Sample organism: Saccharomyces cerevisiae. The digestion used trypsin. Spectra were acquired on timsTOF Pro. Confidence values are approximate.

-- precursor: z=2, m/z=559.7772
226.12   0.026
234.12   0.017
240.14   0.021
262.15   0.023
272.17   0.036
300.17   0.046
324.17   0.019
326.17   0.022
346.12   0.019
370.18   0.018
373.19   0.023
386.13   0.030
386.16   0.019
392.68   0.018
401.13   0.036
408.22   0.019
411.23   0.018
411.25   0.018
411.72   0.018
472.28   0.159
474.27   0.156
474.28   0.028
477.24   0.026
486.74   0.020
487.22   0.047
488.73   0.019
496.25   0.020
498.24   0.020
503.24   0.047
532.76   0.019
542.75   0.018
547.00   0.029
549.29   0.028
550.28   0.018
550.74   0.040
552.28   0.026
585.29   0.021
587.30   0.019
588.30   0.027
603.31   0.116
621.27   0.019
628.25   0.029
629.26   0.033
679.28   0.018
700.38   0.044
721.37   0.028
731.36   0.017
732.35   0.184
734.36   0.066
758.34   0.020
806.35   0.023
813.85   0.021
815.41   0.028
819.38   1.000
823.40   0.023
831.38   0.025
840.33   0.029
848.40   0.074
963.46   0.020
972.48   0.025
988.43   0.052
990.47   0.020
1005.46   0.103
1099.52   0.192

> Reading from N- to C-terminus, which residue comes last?
Arginine, R.

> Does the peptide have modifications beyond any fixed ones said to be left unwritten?
None to report.

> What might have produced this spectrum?
IWSEEPTTR, probability 99%

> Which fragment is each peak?
a2 = 272.17, b2 = 300.17, internal SEE = 346.12, y4 = 474.27, b4-H2O = 498.24, y8^2+ = 503.24, y5-H2O = 585.29, y5 = 603.31, y6 = 732.35, y7 = 819.38, y8-NH3 = 988.43, y8 = 1005.46

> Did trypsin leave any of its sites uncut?
No site was missed.